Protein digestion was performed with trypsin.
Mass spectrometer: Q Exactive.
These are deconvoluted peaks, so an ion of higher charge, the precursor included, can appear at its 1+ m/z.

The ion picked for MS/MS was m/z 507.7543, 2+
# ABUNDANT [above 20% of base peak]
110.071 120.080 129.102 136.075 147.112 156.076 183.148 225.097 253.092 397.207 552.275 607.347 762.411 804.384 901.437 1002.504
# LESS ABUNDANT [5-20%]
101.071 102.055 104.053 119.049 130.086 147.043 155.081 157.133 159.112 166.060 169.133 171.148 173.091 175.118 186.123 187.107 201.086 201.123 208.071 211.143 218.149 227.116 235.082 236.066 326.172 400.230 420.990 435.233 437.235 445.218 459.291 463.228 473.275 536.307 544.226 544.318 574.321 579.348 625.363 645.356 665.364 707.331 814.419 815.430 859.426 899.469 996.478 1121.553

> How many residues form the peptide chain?
It has 9 residues.

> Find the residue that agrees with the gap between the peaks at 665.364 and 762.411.
The gap equals 97.047 and corresponds to proline (P), which has a residue mass of 97.053.

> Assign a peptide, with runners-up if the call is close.
DHPLPEVAH
Confidence: 99%

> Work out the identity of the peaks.
102.06: immonium E, 110.07: immonium H, 156.08: y1, 225.10: a2, 235.08: b2-H2O, 253.09: b2, 326.17: int PEV, 397.21: int PEVA, 435.23: a4, 437.24: int PLPE, 445.22: b4-H2O, 463.23: b4, 536.31: int PLPEV, 552.28: y5, 607.35: int PLPEVA, 665.36: y6, 762.41: y7, 859.43: b8, 899.47: y8

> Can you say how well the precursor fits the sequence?
The calculated m/z comes out at 507.7538, for an error of +1.0 ppm.

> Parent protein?
Cytochrome c oxidase subunit 4 isoform 1, mitochondrial (COX4I1, P13073), residues 43 to 51.

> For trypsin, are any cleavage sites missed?
It has none.